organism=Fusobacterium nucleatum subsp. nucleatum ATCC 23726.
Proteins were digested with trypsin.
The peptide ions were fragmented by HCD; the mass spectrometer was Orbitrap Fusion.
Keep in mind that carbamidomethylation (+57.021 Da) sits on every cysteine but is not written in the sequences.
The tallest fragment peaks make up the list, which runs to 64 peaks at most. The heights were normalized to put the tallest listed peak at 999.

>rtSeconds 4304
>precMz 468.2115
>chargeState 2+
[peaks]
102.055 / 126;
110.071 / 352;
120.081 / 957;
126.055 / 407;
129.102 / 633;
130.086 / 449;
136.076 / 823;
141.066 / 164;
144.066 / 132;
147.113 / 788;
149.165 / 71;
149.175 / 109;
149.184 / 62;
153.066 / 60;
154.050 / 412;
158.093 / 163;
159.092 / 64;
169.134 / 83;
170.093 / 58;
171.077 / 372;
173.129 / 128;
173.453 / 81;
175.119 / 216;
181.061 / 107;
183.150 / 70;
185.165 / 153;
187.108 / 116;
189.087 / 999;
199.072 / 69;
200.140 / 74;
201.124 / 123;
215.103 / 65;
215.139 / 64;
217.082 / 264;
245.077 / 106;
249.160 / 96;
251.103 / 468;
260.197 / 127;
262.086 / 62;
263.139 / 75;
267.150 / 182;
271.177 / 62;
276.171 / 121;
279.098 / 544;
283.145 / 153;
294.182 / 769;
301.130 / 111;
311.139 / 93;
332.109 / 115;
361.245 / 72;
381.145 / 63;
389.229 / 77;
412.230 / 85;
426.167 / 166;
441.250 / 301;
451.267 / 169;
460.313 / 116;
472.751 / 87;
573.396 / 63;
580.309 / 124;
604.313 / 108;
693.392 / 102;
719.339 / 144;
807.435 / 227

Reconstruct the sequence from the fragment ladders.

Converting the precursor at m/z 468.2115 (2+) to neutral mass gives 934.408 Da.

y series, read from the C-terminus, starting from water plus a proton (19.018):
y1 147.113: +128.095 = K
y2 294.182: +147.069 = F
y3 441.250: +147.068 = F
y4 604.313: +163.063 = Y
y5 719.339: +115.026 = D
From the final y ion to the full peptide (MH+): 216.08 = possibly D + T, or E + S (order not shown)

b-ion series, N-terminus onward, starting at 1.007 (a proton):
b2 217.082: +216.075 = possibly D + T, or E + S (order not shown)
b3 332.109: +115.027 = D

The steps fix [216.075]DYFFK, where a mass stands for residues that they leave open.

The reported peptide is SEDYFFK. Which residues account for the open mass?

SE accounts for the 216.075 gap (calc. 216.075).
Calculated mass 934.407 Da; observed 934.408 Da.

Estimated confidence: 0.98
Fragment assignments: Imm-E = 102.055 | Imm-F = 120.081 | y1-H2O = 129.102 | y1-NH3 = 130.086 | Imm-Y = 136.076 | y1 = 147.113 | a2 = 189.087 | b2-H2O = 199.072 | b2 = 217.082 | internal ED = 245.077 | internal DY-CO = 251.103 | y2-H2O = 276.171 | internal DY = 279.098 | internal YF-CO = 283.145 | y2 = 294.182 | internal YF = 311.139 | b3 = 332.109 | internal DYF = 426.167 | y3 = 441.250 | y4 = 604.313 | y5 = 719.339